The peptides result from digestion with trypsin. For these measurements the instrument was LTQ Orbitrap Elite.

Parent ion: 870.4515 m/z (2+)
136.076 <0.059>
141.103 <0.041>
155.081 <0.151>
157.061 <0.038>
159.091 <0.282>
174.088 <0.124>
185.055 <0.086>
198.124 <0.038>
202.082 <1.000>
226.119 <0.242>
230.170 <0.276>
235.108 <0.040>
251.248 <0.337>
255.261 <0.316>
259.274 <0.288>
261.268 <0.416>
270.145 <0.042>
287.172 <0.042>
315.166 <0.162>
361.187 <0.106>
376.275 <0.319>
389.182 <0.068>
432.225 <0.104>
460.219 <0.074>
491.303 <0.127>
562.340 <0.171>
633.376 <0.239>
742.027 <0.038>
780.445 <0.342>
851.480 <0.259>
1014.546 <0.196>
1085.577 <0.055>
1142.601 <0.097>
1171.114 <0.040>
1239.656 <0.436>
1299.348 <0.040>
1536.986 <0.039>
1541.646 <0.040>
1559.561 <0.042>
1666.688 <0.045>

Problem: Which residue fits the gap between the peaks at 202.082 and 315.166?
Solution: The interval measures 113.084 and matches leucine or isoleucine (L/I), residue mass 113.084.

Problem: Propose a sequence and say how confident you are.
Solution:
#1 SNLWPGAYAFAADK[TMT6plex] [secure]

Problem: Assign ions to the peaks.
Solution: y1 (376.275) | y2 (491.303) | y3 (562.340) | y4 (633.376) | y5 (780.445) | y6 (851.480) | y7 (1014.546) | y8 (1085.577) | y9 (1142.601) | y10 (1239.656) | b2 (202.082) | b3 (315.166) | b2-NH3 (185.055) | a2 (174.088) | a3 (287.172) | internal-PG (155.081) | internal-PGA (226.119) | internal-AY (235.108) | internal-AFAA (361.187) | internal-PGAY (389.182) | internal-PGAYA (460.219) | imm. Y (136.076) | imm. W (159.091) | tag ion (230.170)

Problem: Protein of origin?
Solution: Radial spoke head protein 4A (MGAL_10B056313, A0A8B6FT60), residues 441 to 454.